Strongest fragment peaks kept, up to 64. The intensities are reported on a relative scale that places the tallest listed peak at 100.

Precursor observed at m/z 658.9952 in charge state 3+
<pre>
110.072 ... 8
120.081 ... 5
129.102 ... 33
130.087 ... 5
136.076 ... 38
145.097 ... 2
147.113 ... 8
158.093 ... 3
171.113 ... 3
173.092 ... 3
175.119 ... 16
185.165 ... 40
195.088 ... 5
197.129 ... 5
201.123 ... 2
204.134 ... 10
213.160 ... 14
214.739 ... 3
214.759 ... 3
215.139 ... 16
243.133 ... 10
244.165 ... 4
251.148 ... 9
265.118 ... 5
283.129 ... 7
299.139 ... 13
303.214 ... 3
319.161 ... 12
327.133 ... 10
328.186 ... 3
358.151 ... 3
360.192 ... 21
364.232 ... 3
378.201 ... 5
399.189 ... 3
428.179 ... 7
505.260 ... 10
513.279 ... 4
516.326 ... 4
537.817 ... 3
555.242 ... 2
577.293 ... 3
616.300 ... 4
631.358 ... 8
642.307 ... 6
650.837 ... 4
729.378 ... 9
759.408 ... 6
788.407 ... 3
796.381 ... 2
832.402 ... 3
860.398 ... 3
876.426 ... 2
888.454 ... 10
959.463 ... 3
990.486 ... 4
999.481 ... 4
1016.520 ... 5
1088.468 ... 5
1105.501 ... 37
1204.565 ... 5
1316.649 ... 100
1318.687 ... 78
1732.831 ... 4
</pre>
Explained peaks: 175.119 [y1 +R]; 303.214 [y2 +K]; 516.326 [y4 +NV]; 631.358 [y5 +D]; 759.408 [y6 +Q]; 888.454 [y7 +E]; 1016.520 [y8 +Q]; 1732.831 [y14]; 243.133 [b2 +LE]; 860.398 [b7]; 959.463 [b8 +V]; 158.093 [y1-NH3]; 999.481 [y8-NH3]; 215.139 [a2]; 378.201 [a3]; 832.402 [a7]; 358.151 [internal-YGH]; 360.192 [internal-M[Oxidation]LV]; 110.072 [immonium H]; 136.076 [immonium Y]
Top hit: LEYGHM[Oxidation]LVQEQDNVKR (prob. 95%)
Calculated mass: 1973.9629 Da; Mass error: +0.4 ppm; Explained intensity: 26%; Bonds covered: 9 of 15; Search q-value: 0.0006; Organism: Brachypodium distachyon; Cleavage: one end was not made by the enzyme

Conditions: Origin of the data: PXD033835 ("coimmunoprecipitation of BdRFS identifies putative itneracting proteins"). Biological source: Brachypodium distachyon. The proteins were cleaved with trypsin. For these measurements the instrument was Q Exactive HF. These are deconvoluted peaks, so an ion of higher charge, the precursor included, can appear at its 1+ m/z.